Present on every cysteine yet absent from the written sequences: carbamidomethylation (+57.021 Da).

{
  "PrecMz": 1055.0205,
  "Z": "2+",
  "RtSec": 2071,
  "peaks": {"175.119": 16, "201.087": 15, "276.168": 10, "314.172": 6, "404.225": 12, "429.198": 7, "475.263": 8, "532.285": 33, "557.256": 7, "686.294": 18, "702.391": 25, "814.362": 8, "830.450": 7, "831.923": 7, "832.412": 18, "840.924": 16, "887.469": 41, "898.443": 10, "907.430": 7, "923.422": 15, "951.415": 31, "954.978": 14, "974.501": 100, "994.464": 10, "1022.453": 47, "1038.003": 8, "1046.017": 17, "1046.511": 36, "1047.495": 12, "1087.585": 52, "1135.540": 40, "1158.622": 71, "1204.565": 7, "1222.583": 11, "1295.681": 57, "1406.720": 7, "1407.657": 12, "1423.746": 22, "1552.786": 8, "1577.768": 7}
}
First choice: AELDQEQHAISGQGLGAQTR
How sure: firm, 99%
Theoretical neutral mass: 2108.0247 Da; Taxon: Myxococcus xanthus; Observed mass: 2108.026 Da; Stretches of unproven order: A1-E2, G14-L15
Annotation: {"175.119": "y1", "276.168": "y2", "404.225": "y3", "475.263": "y4", "532.285": "y5", "702.391": "y7", "830.450": "y8", "887.469": "y9", "974.501": "y10", "1087.585": "y11", "1158.622": "y12", "1295.681": "y13", "1423.746": "y14", "1552.786": "y15", "840.924": "y16++", "898.443": "y17++", "954.978": "y18++", "201.087": "b2", "314.172": "b3", "429.198": "b4", "557.256": "b5", "686.294": "b6", "814.362": "b7", "951.415": "b8", "1022.453": "b9", "1135.540": "b10", "1222.583": "b11", "1407.657": "b13", "1577.768": "b15", "1406.720": "y14-NH3", "831.923": "y16-H2O++", "832.412": "y16-NH3++", "1204.565": "b11-H2O", "923.422": "a8", "994.464": "a9", "1046.017": "precursor-H2O++", "1046.511": "precursor-NH3++"}

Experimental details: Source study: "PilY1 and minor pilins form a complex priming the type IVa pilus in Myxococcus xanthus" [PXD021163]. Sampled organism(s): Myxococcus xanthus DK 1622. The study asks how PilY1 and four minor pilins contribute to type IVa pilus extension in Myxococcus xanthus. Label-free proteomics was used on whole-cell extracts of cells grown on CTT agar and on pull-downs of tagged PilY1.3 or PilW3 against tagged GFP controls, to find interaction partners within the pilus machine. Sample conditions: strain: DK1622 derivative. Peptides were produced with trypsin as the protease. The measurements were made on Q Exactive.